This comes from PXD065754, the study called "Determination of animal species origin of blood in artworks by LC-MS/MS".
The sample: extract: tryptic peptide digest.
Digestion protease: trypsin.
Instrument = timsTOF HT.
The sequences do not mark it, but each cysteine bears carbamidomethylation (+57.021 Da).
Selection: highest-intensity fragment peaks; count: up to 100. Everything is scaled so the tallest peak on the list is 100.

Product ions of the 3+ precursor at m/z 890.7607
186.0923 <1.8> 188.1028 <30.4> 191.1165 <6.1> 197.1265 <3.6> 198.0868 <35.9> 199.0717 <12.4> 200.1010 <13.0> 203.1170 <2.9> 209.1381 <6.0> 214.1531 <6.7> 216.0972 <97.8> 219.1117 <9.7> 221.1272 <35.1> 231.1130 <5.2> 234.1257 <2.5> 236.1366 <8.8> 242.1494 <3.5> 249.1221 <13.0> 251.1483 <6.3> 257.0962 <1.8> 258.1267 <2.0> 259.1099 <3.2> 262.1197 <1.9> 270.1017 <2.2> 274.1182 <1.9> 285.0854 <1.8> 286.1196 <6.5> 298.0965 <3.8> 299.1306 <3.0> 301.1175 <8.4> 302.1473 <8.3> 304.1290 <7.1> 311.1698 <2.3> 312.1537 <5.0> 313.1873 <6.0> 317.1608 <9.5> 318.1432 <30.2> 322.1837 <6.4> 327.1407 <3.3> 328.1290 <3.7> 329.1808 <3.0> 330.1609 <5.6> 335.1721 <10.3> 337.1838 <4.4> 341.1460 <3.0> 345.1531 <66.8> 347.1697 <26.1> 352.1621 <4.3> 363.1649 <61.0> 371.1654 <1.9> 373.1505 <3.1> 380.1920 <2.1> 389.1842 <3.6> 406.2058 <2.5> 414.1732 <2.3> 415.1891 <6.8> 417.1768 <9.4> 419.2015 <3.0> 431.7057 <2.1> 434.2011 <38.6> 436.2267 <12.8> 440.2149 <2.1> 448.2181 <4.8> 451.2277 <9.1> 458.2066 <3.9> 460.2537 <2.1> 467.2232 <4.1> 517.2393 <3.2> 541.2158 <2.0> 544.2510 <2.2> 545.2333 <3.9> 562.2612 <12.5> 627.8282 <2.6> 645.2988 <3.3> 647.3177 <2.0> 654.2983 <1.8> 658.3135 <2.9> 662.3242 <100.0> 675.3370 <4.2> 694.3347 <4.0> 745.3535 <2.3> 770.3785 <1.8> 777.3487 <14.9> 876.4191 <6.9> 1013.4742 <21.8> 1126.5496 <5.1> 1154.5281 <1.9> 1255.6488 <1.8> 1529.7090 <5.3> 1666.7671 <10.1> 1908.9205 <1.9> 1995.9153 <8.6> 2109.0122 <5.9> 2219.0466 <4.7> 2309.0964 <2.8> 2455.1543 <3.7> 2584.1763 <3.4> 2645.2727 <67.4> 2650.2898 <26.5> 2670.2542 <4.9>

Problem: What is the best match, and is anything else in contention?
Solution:
* NTFAQLSELHCDKLHVDPENFR	confident, 99%

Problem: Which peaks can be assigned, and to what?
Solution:
322.1837 → y2
436.2267 → y3
662.3242 → y5
777.3487 → y6
389.1842 → y6²⁺
876.4191 → y7
1013.4742 → y8
1126.5496 → y9
627.8282 → y10²⁺
1529.7090 → y12
1666.7671 → y13
1908.9205 → y15
1995.9153 → y16
2109.0122 → y17
2455.1543 → y20
216.0972 → b2
363.1649 → b3
434.2011 → b4
562.2612 → b5
675.3370 → b6
419.2015 → y3-NH3
645.2988 → y5-NH3
2219.0466 → y18-H2O
198.0868 → b2-H2O
199.0717 → b2-NH3
345.1531 → b3-H2O
417.1768 → b4-NH3
544.2510 → b5-H2O
545.2333 → b5-NH3
658.3135 → b6-NH3
745.3535 → b7-NH3
188.1028 → a2
335.1721 → a3
406.2058 → a4
2670.2542 → prec
191.1165 → int. FA-CO
200.1010 → int. AQ
214.1531 → int. QL-CO
219.1117 → int. FA
221.1272 → int. TF-CO
231.1130 → int. TF-H2O
242.1494 → int. QL
249.1221 → int. TF
251.1483 → int. LH
262.1197 → int. NF
270.1017 → int. HC-CO
298.0965 → int. HC
311.1698 → int. QLS-H2O
312.1537 → int. VDP
313.1873 → int. AQL
329.1808 → int. QLS
341.1460 → int. PEN
347.1697 → int. FAQ
352.1621 → int. HVD
380.1920 → int. ELH
448.2181 → int. TFAQ
460.2537 → int. FAQL
467.2232 → int. SELH
517.2393 → int. CDKL
541.2158 → int. HCDK

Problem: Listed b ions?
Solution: b2, b3, b4, b5 and b6.

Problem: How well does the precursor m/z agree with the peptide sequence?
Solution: The calculated m/z comes out at 890.7625, for an error of -2.0 ppm.